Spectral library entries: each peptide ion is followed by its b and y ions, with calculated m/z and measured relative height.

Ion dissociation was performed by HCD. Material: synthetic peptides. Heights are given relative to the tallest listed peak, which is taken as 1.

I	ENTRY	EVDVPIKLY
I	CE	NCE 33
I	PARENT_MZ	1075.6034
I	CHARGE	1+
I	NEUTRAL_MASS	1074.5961
mass/charge  Abund  label
633.397  1.000  y5+
423.260  0.600  y3+
344.145  0.460  b3+
894.529  0.400  b8+
540.266  0.210  b5+
732.465  0.210  y6+
443.214  0.180  b4+
653.350  0.090  b6+
295.165  0.080  y2+
$$$$

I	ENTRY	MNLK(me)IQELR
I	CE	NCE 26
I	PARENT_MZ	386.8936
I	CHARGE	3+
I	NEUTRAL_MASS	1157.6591
mass/charge  Abund  label
514.317  1.000  y8++
457.295  0.390  y7++
288.203  0.170  y2+
400.753  0.160  y6++
658.388  0.160  y5+
545.304  0.090  y4+
417.246  0.050  y3+
800.499  0.050  y6+
175.119  0.040  y1+
246.091  0.040  b2+
$$$$

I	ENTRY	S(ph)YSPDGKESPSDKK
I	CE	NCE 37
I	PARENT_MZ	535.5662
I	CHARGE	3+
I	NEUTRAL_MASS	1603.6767
mass/charge  Abund  label
275.208  1.000  y2+
574.320  0.860  y5+
147.113  0.630  y1+
661.352  0.480  y6+
594.299  0.390  y11++
637.815  0.290  y12++
790.394  0.290  y7+
287.663  0.260  y5++
477.267  0.220  y4+
488.259  0.210  y9++
545.772  0.160  y10++
975.511  0.160  y9+
331.069  0.150  b2+
331.179  0.120  y6++
$$$$

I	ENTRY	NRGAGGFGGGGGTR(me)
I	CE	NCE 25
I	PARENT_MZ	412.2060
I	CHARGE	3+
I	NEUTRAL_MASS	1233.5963
mass/charge  Abund  label
513.253  1.000  b6+
575.290  0.890  y7+
461.247  0.720  y5+
404.225  0.620  y4+
518.268  0.610  y6+
660.321  0.540  b7+
347.204  0.290  y3+
717.343  0.280  b8+
231.127  0.270  y5++
259.638  0.190  y6++
288.148  0.120  y7++
359.175  0.090  b8++
774.364  0.080  b9+
456.231  0.070  b5+
189.135  0.060  y1+
202.616  0.060  y4++
399.210  0.060  b4+
290.182  0.050  y2+
330.664  0.040  b7++
257.130  0.030  b6++
361.683  0.030  y8++
387.686  0.030  b9++
271.151  0.020  b2+
722.358  0.020  y8+
$$$$

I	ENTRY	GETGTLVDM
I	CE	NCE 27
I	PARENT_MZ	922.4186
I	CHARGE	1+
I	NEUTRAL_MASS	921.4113
mass/charge  Abund  label
559.272  1.000  b6+
658.341  0.755  b7+
446.188  0.428  b5+
265.085  0.265  y2+
773.368  0.245  b8+
736.355  0.204  y7+
288.119  0.184  b3+
477.238  0.163  y4+
345.140  0.122  b4+
364.154  0.102  y3+
187.071  0.082  b2+
578.285  0.061  y5+
635.307  0.041  y6+
150.058  0.020  y1+
$$$$

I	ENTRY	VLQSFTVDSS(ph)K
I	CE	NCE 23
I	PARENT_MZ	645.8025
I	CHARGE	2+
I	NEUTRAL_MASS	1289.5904
mass/charge  Abund  label
950.387  1.000  y8+
539.726  0.760  y9++
213.160  0.670  b2+
716.286  0.450  y6+
341.218  0.420  b3+
863.355  0.380  y7+
1078.445  0.330  y9+
596.268  0.240  y10++
516.170  0.220  y4+
615.239  0.140  y5+
428.250  0.120  b4+
575.319  0.090  b5+
401.143  0.060  y3+
1191.529  0.060  y10+
890.462  0.040  b8+
147.113  0.030  y1+
314.111  0.030  y2+
676.366  0.030  b6+
$$$$

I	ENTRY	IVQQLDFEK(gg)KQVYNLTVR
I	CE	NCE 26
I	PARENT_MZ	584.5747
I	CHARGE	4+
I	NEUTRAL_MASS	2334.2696
mass/charge  Abund  label
708.380  1.000  y16+++
213.160  0.750  b2+
741.402  0.750  y17+++
602.362  0.650  y5+
765.425  0.570  y6+
934.007  0.500  y14++
375.235  0.480  y3+
877.465  0.460  y13++
998.037  0.380  y15++
681.896  0.350  y10++
585.313  0.330  y13+++
819.952  0.310  y12++
488.319  0.300  y4+
665.693  0.240  y15+++
341.218  0.190  b3+
864.494  0.190  y7+
546.970  0.160  y12+++
746.418  0.150  y11++
654.355  0.140  b15+++
992.552  0.120  y8+
560.827  0.110  y9++
175.119  0.090  y1+
274.187  0.080  y2+
244.663  0.070  y4++
469.277  0.070  b4+
$$$$

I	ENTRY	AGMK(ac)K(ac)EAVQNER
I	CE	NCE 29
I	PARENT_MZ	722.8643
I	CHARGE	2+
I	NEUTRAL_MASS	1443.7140
mass/charge  Abund  label
1015.517  1.000  y8+
845.411  0.960  y7+
716.369  0.550  y6+
546.263  0.470  y4+
593.315  0.410  y9++
645.331  0.290  y5+
430.212  0.250  b4+
418.204  0.210  y3+
600.317  0.160  b5+
1185.622  0.150  y9+
729.360  0.120  b6+
800.397  0.110  b7+
175.119  0.090  y1+
658.835  0.080  y10++
899.466  0.070  b8+
260.106  0.060  b3+
304.162  0.060  y2+
508.262  0.020  y8++
687.346  0.010  y11++
1027.524  0.010  b9+
$$$$

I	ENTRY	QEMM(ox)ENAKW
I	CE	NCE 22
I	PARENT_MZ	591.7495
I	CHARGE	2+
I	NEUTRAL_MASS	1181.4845
mass/charge  Abund  label
205.097  1.000  y1+
333.192  0.654  y2+
925.391  0.654  y7+
463.199  0.577  y7++
647.315  0.461  y5+
258.108  0.385  b2+
518.272  0.385  y4+
794.350  0.346  y6+
850.307  0.308  b7+
404.229  0.269  y3+
489.705  0.192  b8++
978.402  0.192  b8+
397.679  0.115  y6++
1054.433  0.115  y8+
389.149  0.077  b3+
779.270  0.077  b6+
536.184  0.038  b4+
$$$$

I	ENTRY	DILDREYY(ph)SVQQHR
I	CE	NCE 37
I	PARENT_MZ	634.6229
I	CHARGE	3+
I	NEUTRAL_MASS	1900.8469
mass/charge  Abund  label
837.375  1.000  y12++
568.295  0.720  y4+
175.119  0.580  y1+
440.236  0.400  y3+
754.395  0.370  y6+
780.833  0.370  y11++
723.320  0.330  y10++
229.118  0.320  b2+
905.436  0.300  b7+
312.178  0.280  y2+
667.363  0.210  y5+
742.373  0.160  b6+
997.425  0.110  y7+
1235.498  0.090  b9+
1160.488  0.070  y8+
613.330  0.060  b5+
1148.466  0.060  b8+
1334.566  0.050  b10+
156.593  0.040  y2++
284.651  0.030  y4++
377.701  0.030  y6++
580.748  0.030  y8++
1289.531  0.030  y9+
334.185  0.020  y5++
$$$$

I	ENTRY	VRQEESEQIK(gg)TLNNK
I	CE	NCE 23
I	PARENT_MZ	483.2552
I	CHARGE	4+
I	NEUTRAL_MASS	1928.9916
mass/charge  Abund  label
589.330  1.000  y5+
644.846  0.950  y10++
416.238  0.480  y6++
321.664  0.470  b5++
513.278  0.450  b4+
642.321  0.360  b5+
375.199  0.320  y3+
472.780  0.280  y7++
488.283  0.270  y4+
493.731  0.270  b8++
536.809  0.260  y8++
986.454  0.200  b8+
601.330  0.190  y9++
610.982  0.170  y14+++
831.468  0.170  y6+
429.701  0.160  b7++
257.143  0.150  b4++
447.897  0.150  b10+++
709.368  0.150  y11++
729.353  0.150  b6+
550.273  0.130  b9++
365.180  0.120  b6++
384.235  0.120  b3+
858.395  0.120  b7+
256.177  0.100  b2+
430.233  0.100  y10+++
261.156  0.080  y2+
671.341  0.060  b10++
721.865  0.060  b11++
295.169  0.050  y5++
944.552  0.050  y7+
147.113  0.040  y1+
244.645  0.030  y4++
481.579  0.030  b11+++
1099.538  0.030  b9+
192.621  0.020  b3++
358.208  0.020  y8+++
$$$$